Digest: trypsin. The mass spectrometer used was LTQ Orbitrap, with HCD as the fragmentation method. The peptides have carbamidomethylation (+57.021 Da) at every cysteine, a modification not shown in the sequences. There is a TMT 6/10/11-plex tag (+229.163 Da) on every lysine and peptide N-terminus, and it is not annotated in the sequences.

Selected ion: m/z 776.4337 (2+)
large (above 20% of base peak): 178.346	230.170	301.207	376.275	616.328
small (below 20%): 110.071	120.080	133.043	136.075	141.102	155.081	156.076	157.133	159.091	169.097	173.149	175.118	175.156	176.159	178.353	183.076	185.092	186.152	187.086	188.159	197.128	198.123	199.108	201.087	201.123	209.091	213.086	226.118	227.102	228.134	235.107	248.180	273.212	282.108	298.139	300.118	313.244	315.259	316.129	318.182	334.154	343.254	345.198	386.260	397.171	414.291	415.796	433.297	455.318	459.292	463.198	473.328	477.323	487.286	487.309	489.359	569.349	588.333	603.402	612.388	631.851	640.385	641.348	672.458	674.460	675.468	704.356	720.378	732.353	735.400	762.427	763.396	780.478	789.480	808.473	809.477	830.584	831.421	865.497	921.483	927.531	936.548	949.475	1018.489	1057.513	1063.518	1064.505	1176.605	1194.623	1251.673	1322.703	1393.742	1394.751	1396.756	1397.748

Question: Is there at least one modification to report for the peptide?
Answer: None.

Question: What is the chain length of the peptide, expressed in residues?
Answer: It has 8 residues.

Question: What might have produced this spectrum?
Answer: AWEFWNLK
How sure: very likely, 90%

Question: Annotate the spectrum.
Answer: 120.080 imm F, 159.091 imm W, 230.170 tag ion, 273.212 a1, 301.207 b1, 376.275 y1, 459.292 a2, 463.198 internal WEF, 487.286 b2, 489.359 y2, 588.333 a3, 603.402 y3, 616.328 b3, 735.400 a4, 763.396 b4, 789.480 y4, 921.483 a5, 936.548 y5, 949.475 b5, 1063.518 b6, 1176.605 b7, 1251.673 y7

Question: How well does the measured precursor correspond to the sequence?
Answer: Calc. m/z 776.4398, error -7.9 ppm.

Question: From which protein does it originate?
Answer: E1A-binding protein p400 (EP400, Q96L91, Homo sapiens), residues 2195 to 2202.